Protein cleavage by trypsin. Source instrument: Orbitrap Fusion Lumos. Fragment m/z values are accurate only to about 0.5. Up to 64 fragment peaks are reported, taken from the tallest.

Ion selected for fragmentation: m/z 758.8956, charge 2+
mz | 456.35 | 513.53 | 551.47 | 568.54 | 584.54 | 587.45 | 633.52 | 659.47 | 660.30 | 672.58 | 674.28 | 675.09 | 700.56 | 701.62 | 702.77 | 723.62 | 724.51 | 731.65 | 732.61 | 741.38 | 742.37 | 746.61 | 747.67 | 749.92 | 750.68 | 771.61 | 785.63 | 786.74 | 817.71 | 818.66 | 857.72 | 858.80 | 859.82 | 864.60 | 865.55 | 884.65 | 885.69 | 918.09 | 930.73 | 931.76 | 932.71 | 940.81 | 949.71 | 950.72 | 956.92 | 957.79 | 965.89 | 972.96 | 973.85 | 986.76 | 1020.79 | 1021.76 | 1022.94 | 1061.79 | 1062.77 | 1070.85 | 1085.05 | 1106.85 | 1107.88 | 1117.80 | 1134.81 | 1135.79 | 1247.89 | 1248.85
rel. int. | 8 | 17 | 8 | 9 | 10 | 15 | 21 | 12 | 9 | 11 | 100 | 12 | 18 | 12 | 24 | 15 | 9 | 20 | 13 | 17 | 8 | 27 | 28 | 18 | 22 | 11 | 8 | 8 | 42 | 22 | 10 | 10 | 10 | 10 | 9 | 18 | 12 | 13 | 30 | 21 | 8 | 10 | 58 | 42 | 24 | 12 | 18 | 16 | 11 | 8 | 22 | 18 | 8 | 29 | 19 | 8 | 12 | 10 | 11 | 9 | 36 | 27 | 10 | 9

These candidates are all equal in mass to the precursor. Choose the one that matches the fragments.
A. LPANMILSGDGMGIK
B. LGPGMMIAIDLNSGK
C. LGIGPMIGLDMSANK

Best fit: B
Count of matched b and y ions: 1 for A, 12 for B and 2 for C.

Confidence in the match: 0.99
Labelled peaks: 456.35: b5, 587.45: b6, 633.52: y6, 674.28: y13++, 700.56: b7, 702.77: y14++, 746.61: y7, 771.61: b8, 817.71: y8, 818.66: y8 13C, 884.65: b9, 885.69: b9 13C, 930.73: y9, 931.76: y9 13C, 1061.79: y10, 1062.77: y10 13C